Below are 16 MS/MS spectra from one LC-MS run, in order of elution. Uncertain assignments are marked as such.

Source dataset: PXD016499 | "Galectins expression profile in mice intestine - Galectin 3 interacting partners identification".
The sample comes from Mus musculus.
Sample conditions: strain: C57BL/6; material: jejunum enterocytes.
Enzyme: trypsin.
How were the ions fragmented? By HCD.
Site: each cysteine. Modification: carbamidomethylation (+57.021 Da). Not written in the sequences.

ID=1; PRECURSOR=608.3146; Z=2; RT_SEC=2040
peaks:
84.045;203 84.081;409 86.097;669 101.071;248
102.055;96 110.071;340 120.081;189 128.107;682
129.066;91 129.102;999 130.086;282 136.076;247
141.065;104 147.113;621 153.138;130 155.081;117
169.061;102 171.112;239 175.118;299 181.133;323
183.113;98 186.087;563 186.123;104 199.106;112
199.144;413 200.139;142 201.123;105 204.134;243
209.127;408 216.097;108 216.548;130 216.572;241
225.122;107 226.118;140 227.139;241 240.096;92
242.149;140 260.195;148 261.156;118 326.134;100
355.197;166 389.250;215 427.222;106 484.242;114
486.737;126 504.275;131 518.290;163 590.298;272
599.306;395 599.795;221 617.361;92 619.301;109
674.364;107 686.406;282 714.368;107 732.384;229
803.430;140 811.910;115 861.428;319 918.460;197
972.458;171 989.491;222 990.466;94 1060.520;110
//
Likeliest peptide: [Acetyl]-LAQELDDGKGK (0.85) or another sequence or form (0.15)
Mods: acetylation on the N-terminus | Precursor mass error: +0.3 ppm | Matched intensity: 58% | Protein: Phosphoacetylglucosamine mutase (Pgm3, Q9CYR6) | Residues: 390-400
Peak assignments: 84.045: E-H2O immonium; 84.081: K-NH3 immonium; 86.097: L/I immonium; 101.071: Q immonium; 102.055: E immonium; 128.107: a1; 129.102: y1-H2O; 130.086: y1-NH3; 147.113: y1; 186.123: y2-H2O; 199.144: a2; 204.134: y2; 209.127: b2-H2O; 227.139: b2; 355.197: b3; 389.250: y4; 484.242: b4; 486.737: y9-NH3^2; 504.275: y5; 599.306: prec-H2O^2; 599.795: prec-NH3^2; 619.301: y6; 714.368: y7-H2O; 732.384: y7; 861.428: y8; 972.458: y9-NH3; 989.491: y9; 1060.520: y10

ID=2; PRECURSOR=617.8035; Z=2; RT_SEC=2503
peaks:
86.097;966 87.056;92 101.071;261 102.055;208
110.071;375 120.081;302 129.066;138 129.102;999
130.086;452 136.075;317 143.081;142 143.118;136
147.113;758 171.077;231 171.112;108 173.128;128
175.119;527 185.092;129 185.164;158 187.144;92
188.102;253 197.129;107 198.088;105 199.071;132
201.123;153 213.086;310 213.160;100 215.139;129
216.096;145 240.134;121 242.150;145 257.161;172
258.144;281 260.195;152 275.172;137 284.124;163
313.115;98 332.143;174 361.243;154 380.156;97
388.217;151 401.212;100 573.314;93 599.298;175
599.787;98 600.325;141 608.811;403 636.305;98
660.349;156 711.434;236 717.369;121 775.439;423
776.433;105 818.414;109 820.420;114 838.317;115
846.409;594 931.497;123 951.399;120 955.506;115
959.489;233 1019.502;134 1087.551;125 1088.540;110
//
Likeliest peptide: NTDEPM[Oxidation]GITLK (0.70) or another sequence or form (0.30)
Peak assignments: 86.097: L/I immonium; 87.056: a1; 102.055: E immonium; 129.102: y1-H2O; 130.086: y1-NH3; 147.113: y1; 188.102: a2; 198.088: b2-H2O; 199.071: b2-NH3; 216.096: b2; 260.195: y2; 313.115: b3-H2O; 361.243: y3; 388.217: y7^2; 711.434: y7-CH4SO; 775.439: y7; 955.506: y9-CH4SO; 1019.502: y9

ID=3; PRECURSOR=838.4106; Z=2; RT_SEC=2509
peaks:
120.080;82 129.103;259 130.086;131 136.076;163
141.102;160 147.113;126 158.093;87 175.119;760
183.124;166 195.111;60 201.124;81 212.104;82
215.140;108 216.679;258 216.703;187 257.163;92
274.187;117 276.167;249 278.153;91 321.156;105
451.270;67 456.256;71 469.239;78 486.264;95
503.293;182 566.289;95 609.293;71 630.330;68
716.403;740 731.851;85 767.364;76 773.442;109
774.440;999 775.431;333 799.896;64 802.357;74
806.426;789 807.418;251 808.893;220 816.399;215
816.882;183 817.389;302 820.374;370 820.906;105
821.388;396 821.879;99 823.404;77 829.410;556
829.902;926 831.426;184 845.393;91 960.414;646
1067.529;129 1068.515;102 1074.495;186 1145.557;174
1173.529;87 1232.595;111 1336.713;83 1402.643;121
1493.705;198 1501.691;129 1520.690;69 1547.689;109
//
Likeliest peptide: [Delta:H(2)C(2)]-RFNSANEDNVTQVR (0.80) or another sequence or form (0.20)
Peak assignments: 120.080: F immonium; 158.093: y1-NH3; 175.119: y1; 183.124: b1; 201.124: internal-VT; 257.163: y2-NH3; 274.187: y2; 486.264: y4-NH3; 503.293: y4; 716.403: y6; 817.389: a7; 829.410: prec-H2O^2; 829.902: prec-NH3^2; 831.426: y7; 845.393: b7; 960.414: b8; 1145.557: y10; 1173.529: b10; 1232.595: y11; 1402.643: b12; 1493.705: y13; 1501.691: b13

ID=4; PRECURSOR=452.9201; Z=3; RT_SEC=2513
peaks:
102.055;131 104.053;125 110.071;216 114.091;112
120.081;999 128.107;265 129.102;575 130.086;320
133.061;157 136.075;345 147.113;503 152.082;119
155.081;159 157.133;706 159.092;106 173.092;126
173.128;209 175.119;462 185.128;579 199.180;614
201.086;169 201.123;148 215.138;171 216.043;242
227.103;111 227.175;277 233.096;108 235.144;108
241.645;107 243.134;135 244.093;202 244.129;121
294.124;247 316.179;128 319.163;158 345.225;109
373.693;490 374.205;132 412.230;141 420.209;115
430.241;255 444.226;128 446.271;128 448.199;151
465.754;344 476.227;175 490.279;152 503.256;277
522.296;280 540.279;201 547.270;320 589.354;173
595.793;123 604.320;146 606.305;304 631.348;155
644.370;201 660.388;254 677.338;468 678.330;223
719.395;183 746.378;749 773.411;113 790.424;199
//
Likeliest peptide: LLAEALN[Deamidated]QVTQR (0.95)
Mods: deamidation on N7 | Precursor mass error: -1.8 ppm | Matched intensity: 21% | Protein: Protein kinase C delta type (Prkcd, P28867) | Residues: 286-297
Peak assignments: 102.055: E immonium; 175.119: y1; 199.180: a2; 227.175: b2; 316.179: y5^2; 373.693: y6^2; 465.754: y8^2; 631.348: y5; 746.378: y6

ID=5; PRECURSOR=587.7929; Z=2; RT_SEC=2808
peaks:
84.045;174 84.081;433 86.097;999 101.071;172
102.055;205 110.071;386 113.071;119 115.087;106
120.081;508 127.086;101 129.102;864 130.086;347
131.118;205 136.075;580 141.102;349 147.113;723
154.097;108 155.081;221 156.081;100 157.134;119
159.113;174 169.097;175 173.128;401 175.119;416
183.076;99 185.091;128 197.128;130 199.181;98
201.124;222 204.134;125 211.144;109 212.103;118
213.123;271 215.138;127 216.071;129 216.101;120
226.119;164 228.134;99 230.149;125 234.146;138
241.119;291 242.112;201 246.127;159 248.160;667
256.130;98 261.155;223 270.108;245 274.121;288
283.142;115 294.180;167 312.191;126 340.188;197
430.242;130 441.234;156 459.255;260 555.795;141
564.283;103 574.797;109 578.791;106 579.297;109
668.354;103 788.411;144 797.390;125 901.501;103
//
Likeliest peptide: not identified

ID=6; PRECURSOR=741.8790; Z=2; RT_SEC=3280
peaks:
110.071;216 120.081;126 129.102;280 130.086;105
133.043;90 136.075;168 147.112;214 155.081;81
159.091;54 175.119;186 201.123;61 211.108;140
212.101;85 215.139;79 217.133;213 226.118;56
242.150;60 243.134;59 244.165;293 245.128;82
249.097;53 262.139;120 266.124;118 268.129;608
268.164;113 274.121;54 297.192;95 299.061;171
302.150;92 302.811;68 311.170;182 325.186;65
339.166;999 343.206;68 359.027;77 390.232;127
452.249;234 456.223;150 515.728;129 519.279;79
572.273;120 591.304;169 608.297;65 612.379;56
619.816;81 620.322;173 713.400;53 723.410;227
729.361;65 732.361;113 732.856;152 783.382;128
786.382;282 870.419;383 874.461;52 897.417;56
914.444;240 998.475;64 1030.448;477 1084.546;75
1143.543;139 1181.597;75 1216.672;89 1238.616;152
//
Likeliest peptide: [Delta:H(2)C(2)]-AFGPGLQGGNAGSPAR (0.85) or another sequence or form (0.15)
Mods: an acetaldehyde adduct on the N-terminus | Precursor mass error: +4.0 ppm | Matched intensity: 24% | Protein: Filamin-A (Flna, Q8BTM8) | Residues: 1072-1087
Peak assignments: 120.081: F immonium; 175.119: y1; 212.101: internal-GPG; 217.133: a2; 245.128: b2; 268.164: internal-PGL; 302.150: b3; 325.186: internal-GPGL; 343.206: y3; 456.223: b5; 591.304: y13^2; 619.816: y14^2; 729.361: y8; 786.382: y9; 897.417: y10-NH3; 914.444: y10; 1084.546: y12; 1181.597: y13; 1238.616: y14

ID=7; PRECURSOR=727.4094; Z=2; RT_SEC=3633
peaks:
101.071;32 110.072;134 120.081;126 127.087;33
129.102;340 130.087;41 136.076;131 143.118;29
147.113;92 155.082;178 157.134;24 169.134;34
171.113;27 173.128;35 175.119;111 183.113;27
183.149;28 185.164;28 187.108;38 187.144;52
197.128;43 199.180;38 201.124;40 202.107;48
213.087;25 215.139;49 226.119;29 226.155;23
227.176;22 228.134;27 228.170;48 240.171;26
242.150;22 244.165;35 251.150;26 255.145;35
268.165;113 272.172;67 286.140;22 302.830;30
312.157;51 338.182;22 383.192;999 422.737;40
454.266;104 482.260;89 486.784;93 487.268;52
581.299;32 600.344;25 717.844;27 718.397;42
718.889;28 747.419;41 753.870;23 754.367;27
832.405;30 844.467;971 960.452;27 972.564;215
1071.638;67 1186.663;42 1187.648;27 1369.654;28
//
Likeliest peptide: [Delta:H(2)C(2)]-AGLDVKPFITNPR (0.90)
Mods: an acetaldehyde adduct on the N-terminus | Precursor mass error: -3.2 ppm | Matched intensity: 70% | Protein: Aspartoacylase (Aspa, Q8R3P0) | Residues: 43-55
Peak assignments: 120.081: F immonium; 127.087: a2; 143.118: internal-GL-CO; 155.082: b2; 171.113: internal-GL; 175.119: y1; 187.144: internal-IT-CO; 197.128: internal-IT-H2O; 215.139: internal-IT; 226.155: internal-KP; 228.170: internal-VK; 240.171: a3; 255.145: y2-NH3; 268.165: b3; 272.172: y2; 286.140: internal-GLD; 383.192: b4; 422.737: y7^2; 454.266: a5; 482.260: b5; 486.784: y8^2; 487.268: y4; 600.344: y5; 718.397: prec-H2O^2; 718.889: prec-NH3^2; 747.419: y6; 844.467: y7; 972.564: y8; 1071.638: y9; 1186.663: y10

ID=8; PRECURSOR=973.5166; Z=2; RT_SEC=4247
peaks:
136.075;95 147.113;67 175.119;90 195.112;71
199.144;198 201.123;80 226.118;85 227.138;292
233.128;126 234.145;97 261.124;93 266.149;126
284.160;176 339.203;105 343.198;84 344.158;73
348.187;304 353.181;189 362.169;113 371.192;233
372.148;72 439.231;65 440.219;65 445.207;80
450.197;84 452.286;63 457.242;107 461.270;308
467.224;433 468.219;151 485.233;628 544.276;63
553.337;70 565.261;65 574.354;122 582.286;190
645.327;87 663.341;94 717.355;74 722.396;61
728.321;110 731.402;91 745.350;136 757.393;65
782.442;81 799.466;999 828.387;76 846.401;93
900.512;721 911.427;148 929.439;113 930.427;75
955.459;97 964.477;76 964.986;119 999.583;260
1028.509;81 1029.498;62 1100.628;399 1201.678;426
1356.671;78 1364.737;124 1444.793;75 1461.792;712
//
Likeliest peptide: [Delta:H(2)C(2)]-LSGSNPYTTVTPQIINSK (0.85) or another sequence or form (0.15)
Mods: an acetaldehyde adduct on the N-terminus | Precursor mass error: +1.5 ppm | Matched intensity: 83% | Protein: Alpha-actinin-4 (Actn4, P57780) | Residues: 606-623
Peak assignments: 136.075: Y immonium; 147.113: y1; 199.144: a2; 201.123: internal-TV; 226.118: internal-PQ; 227.138: b2; 233.128: internal-PY-CO; 234.145: y2; 261.124: internal-PY; 266.149: b3-H2O; 284.160: b3; 339.203: internal-PQI; 343.198: a4; 344.158: internal-PYT-H2O; 348.187: y3; 353.181: b4-H2O; 362.169: internal-PYT; 371.192: b4; 452.286: internal-PQII; 457.242: a5; 461.270: y4; 467.224: b5-H2O; 485.233: b5; 565.261: b6-NH3; 574.354: y5; 582.286: b6; 717.355: a7; 722.396: y13-H2O^2; 728.321: b7-NH3; 731.402: y13^2; 745.350: b7; 782.442: y7-NH3; 799.466: y7; 828.387: b8-H2O; 846.401: b8; 900.512: y8; 929.439: b9-H2O; 999.583: y9; 1028.509: b10-H2O; 1100.628: y10; 1201.678: y11; 1364.737: y12; 1461.792: y13

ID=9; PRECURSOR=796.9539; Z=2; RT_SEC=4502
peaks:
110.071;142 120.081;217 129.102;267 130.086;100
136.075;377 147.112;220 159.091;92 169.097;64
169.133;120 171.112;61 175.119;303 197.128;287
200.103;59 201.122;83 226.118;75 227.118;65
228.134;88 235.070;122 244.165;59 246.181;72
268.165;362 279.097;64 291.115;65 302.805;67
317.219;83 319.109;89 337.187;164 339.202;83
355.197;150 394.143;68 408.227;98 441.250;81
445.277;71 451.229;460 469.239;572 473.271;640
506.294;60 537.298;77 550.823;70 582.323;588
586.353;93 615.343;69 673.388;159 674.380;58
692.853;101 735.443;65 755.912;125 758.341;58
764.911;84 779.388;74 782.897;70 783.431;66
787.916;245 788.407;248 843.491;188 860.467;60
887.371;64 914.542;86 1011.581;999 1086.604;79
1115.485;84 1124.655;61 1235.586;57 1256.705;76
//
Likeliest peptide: [Delta:H(2)C(2)]-LGASNLPAGISLPASAK (0.90)
Mods: an acetaldehyde adduct on the N-terminus | Precursor mass error: -0.1 ppm | Matched intensity: 59% | Protein: Amino acid transporter heavy chain SLC3A2 (Slc3a2, P10852) | Residues: 471-487
Peak assignments: 129.102: y1-H2O; 130.086: y1-NH3; 147.112: y1; 169.097: internal-PA; 169.133: a2; 171.112: internal-GI; 197.128: b2; 201.122: y2-NH3; 226.118: internal-PAG; 228.134: internal-NL; 268.165: b3; 337.187: b4-H2O; 339.202: internal-LPAG; 355.197: b4; 451.229: b5-H2O; 469.239: b5; 473.271: y5; 506.294: y11^2; 582.323: b6; 586.353: y6; 673.388: y7; 843.491: y9; 1011.581: y11; 1124.655: y12

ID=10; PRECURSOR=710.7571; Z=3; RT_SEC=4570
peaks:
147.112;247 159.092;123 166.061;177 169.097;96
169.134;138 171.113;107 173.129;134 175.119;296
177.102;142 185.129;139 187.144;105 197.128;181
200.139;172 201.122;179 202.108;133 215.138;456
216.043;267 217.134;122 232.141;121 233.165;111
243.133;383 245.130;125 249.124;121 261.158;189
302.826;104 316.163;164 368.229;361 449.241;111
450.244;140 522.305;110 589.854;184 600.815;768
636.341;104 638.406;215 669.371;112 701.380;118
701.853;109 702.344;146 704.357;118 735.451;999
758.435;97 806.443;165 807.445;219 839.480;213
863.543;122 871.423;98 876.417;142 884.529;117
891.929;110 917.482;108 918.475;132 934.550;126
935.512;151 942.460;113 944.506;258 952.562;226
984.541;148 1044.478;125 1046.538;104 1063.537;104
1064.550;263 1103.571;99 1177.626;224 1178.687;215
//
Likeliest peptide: IAVHTFLGIPFAKPPVGPLR (0.90)
Mods: none | Precursor mass error: -0.9 ppm | Matched intensity: 29% | Protein: Pyrethroid hydrolase Ces2e (Ces2e, Q8BK48) | Residues: 53-72 | Cleavage: one end was not made by the enzyme
Peak assignments: 175.119: y1; 185.129: b2; 316.163: internal-PFA; 368.229: y7^2; 522.305: b5; 589.854: y11^2; 638.406: y6; 669.371: b6; 735.451: y7; 839.480: b8; 863.543: y8; 934.550: b9-H2O; 952.562: b9; 1178.687: y11

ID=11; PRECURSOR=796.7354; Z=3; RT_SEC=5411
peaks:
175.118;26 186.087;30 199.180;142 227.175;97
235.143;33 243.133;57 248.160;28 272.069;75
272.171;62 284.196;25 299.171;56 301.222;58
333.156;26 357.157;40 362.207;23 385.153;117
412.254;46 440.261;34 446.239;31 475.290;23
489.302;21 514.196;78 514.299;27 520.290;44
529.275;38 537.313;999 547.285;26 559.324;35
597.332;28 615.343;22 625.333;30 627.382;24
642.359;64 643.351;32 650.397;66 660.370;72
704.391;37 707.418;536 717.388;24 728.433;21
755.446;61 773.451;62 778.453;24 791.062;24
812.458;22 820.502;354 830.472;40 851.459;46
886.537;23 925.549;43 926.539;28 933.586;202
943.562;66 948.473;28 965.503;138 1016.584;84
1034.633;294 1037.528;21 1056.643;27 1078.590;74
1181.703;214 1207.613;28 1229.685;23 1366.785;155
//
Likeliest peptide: unidentified

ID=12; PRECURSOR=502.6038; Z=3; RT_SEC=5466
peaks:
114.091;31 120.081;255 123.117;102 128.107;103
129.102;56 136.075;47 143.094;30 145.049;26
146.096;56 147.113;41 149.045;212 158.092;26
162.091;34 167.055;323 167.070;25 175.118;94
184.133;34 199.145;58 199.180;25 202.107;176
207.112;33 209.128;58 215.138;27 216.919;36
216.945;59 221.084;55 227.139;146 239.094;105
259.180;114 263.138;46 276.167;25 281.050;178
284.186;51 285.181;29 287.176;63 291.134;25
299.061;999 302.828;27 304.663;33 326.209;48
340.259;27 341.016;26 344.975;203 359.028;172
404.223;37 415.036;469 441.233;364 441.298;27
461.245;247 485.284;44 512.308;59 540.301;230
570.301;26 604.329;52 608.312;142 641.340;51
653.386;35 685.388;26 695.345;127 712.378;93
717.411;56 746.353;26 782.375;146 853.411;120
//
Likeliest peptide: [Acetyl]-LAVDVIASSFGQTR (0.90)
Mods: acetylation on the N-terminus | Precursor mass error: +0.7 ppm | Matched intensity: 35% | Protein: Arginase-2, mitochondrial (Arg2, O08691) | Residues: 314-327
Peak assignments: 120.081: F immonium; 128.107: a1; 158.092: y1-NH3; 175.118: y1; 199.145: a2; 209.128: b2-H2O; 227.139: b2; 276.167: y2; 304.663: y5^2; 326.209: b3; 404.223: y3; 441.233: b4; 461.245: y4; 512.308: a5; 540.301: b5; 608.312: y5; 653.386: b6; 695.345: y6; 782.375: y7; 853.411: y8

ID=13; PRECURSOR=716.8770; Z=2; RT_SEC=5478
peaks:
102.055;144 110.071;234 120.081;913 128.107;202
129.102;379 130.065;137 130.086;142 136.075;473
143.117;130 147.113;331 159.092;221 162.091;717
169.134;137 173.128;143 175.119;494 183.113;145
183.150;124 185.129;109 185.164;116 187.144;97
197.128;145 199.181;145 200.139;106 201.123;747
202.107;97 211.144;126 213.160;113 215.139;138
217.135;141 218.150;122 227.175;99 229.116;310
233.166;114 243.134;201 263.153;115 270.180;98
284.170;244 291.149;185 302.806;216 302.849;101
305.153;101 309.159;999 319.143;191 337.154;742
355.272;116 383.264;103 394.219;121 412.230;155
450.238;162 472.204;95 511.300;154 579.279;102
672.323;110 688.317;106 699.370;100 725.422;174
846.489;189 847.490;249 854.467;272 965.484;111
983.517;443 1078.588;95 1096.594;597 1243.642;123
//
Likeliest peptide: [Acetyl]-FFLEETLVQHK (0.65) or another sequence or form (0.35)
Peak assignments: 102.055: E immonium; 110.071: H immonium; 120.081: F immonium; 129.102: y1-H2O; 130.086: y1-NH3; 147.113: y1; 162.091: a1; 185.164: internal-LV-CO; 187.144: internal-TL-CO; 197.128: internal-TL-H2O; 213.160: internal-LV; 215.139: internal-TL; 243.134: internal-LE; 284.170: y2; 309.159: a2; 319.143: b2-H2O; 337.154: b2; 394.219: y3-H2O; 412.230: y3; 450.238: b3; 511.300: y4; 579.279: b4; 725.422: y6; 854.467: y7; 983.517: y8; 1078.588: y9-H2O; 1096.594: y9

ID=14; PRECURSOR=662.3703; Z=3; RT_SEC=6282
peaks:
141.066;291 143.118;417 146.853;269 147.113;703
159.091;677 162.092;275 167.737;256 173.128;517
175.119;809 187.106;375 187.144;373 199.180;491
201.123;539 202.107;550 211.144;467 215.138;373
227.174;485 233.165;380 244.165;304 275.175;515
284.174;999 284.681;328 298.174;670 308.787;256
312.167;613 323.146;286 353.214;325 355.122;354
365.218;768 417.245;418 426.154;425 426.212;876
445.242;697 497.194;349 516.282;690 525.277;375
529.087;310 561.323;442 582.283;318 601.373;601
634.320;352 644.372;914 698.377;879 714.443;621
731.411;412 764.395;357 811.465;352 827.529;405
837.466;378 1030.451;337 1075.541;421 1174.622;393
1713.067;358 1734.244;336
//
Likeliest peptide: [Delta:H(2)C(2)]-VWNVHSVLNVLHSLVDK (0.40) or another sequence or form (0.60)
Peak assignments: 147.113: y1; 159.091: W immonium; 284.174: a2; 312.167: b2; 426.212: b3; 525.277: b4; 561.323: y5; 644.372: b11^2; 698.377: y6; 811.465: y7; 837.466: y15^2; 1174.622: b10

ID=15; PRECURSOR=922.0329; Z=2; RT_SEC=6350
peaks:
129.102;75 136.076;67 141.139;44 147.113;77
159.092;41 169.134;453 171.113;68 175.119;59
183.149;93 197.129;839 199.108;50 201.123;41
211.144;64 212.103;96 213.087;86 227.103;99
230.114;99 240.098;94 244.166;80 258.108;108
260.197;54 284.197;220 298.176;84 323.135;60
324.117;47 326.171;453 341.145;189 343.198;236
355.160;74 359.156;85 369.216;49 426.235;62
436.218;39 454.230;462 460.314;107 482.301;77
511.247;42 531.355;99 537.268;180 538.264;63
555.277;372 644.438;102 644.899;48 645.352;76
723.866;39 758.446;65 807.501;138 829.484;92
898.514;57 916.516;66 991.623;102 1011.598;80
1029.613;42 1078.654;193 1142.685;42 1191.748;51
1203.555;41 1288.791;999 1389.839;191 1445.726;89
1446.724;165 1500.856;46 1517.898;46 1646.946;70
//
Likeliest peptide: [Delta:H(2)C(2)]-VAEQTPLSALYLASLIK (0.85) or another sequence or form (0.15)
Mods: an acetaldehyde adduct on the N-terminus | Precursor mass error: +0.5 ppm | Matched intensity: 76% | Protein: Aldehyde dehydrogenase X, mitochondrial (Aldh1b1, Q9CZS1) | Residues: 212-228
Peak assignments: 129.102: y1-H2O; 136.076: Y immonium; 147.113: y1; 169.134: a2; 171.113: internal-TP-CO; 183.149: internal-PL-CO; 197.129: b2; 199.108: internal-TP; 201.123: internal-LS; 211.144: internal-PL; 212.103: internal-QT-H2O; 230.114: internal-QT; 240.098: internal-EQ-H2O; 258.108: internal-EQ; 260.197: y2; 298.176: a3; 326.171: b3; 341.145: internal-EQT-H2O; 359.156: internal-EQT; 369.216: internal-PLSA; 426.235: a4; 436.218: b4-H2O; 454.230: b4; 460.314: y4; 482.301: internal-PLSAL; 531.355: y5; 537.268: b5-H2O; 555.277: b5; 644.438: y6; 644.899: y12^2; 807.501: y7; 991.623: y9; 1078.654: y10; 1191.748: y11; 1288.791: y12; 1389.839: y13; 1500.856: y14-NH3; 1517.898: y14; 1646.946: y15

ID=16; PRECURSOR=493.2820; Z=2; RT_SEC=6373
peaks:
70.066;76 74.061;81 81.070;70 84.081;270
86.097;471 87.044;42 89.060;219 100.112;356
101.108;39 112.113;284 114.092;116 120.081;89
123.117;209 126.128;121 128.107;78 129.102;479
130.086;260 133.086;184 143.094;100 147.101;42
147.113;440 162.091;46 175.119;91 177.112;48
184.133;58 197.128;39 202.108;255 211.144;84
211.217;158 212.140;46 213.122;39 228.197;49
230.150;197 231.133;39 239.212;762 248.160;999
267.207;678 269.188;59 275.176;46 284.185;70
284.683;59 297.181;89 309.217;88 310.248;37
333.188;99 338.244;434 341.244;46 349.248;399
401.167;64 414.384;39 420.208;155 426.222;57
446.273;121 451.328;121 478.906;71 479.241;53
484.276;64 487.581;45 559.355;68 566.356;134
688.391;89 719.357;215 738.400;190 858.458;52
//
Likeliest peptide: [Delta:H(2)C(2)]-VIVLDGDTK (0.90)
Mods: an acetaldehyde adduct on the N-terminus | Precursor mass error: +0.3 ppm | Matched intensity: 42% | Protein: Transketolase-like protein 2 (Tktl2, Q9D4D4) | Residues: 340-348
Peak assignments: 74.061: T immonium; 84.081: K-NH3 immonium; 86.097: L/I immonium; 101.108: K immonium; 129.102: y1-H2O; 130.086: y1-NH3; 147.113: y1; 230.150: y2-H2O; 231.133: y2-NH3; 248.160: y2; 310.248: a3; 338.244: b3; 401.167: internal-LDGD; 420.208: y4; 451.328: b4; 484.276: prec-H2O^2; 566.356: b5; 738.400: b7